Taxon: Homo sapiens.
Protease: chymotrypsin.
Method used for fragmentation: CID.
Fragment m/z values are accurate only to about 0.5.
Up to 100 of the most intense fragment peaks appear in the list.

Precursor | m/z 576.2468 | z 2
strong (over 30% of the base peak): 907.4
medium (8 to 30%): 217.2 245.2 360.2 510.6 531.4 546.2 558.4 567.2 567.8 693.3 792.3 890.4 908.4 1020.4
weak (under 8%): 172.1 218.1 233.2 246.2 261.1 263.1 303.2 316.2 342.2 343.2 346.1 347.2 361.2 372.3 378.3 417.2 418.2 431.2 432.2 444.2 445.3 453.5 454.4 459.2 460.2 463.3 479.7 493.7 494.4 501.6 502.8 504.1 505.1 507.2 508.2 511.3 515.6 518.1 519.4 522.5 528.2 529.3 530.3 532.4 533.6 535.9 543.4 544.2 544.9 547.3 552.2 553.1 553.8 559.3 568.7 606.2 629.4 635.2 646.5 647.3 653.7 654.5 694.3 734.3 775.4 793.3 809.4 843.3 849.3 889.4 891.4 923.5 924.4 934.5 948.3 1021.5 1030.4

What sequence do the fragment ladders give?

Taking the precursor at m/z 576.2468 with its charge of 2+, we get a neutral mass of 1150.479 Da.

y fragments, read from the C-terminus, starting with one water and one proton (19.018):
y2 303.2: +284.2 = a gap, perhaps F + H, or H + M(+15.99), or K/Q + R
y3 418.2: +115.0 = D
y4 546.2: +128.0 = K/Q
y5 693.3: +147.1 = possibly F, or M(+15.99)
y6 792.3: +99.0 = V
y7 907.4: +115.1 = D
y8 1020.4: +113.0 = L/I
Delta (MH+ - last y): 131.1 = M

From a start of one proton (1.007), the b ions read from the N-terminal end:
b2 245.2: +244.2 = a gap, perhaps D + E, or F + P, or L/I + M, or M(+15.99) + P
b3 360.2: +115.0 = D
b4 459.2: +99.0 = V
b5 606.2: +147.0 = possibly F, or M(+15.99)
b6 734.3: +128.1 = K/Q
b7 849.3: +115.0 = D
From the last b ion to the whole peptide (MH+, less water): 284.2 = a gap, perhaps F + H, or H + M(+15.99), or K/Q + R

Combined: MLDV[147.0](K/Q)D[284.2]. These steps give only the mass of each gap. L is written for L/I.

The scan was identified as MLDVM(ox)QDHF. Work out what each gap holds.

- M(ox): calculated 147.035, observed 147.0
- HF: calculated 284.127, observed 284.2
Calculated mass 1150.479 Da; observed 1150.479 Da.

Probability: 0.99
Explained peaks:
y2 303.2
y3 418.2
y4 546.2
y5 693.3
y5²⁺ 347.2
y6 792.3
y7 907.4
y7²⁺ 454.4
y8 1020.4
y8²⁺ 510.6
b2 245.2
b3 360.2
b4 459.2
b5 606.2
b6 734.3
b7 849.3
y7-H2O 889.4
y7-NH3 890.4
b3-H2O 342.2
a2 217.2
a4 431.2
parent-H2O²⁺ 567.2
b3 isotope 361.2
b4 isotope 460.2
y4 isotope 547.3
y5 isotope 694.3
y6 isotope 793.3
y7-NH3 isotope 891.4
y7 isotope 908.4
y8 isotope 1021.5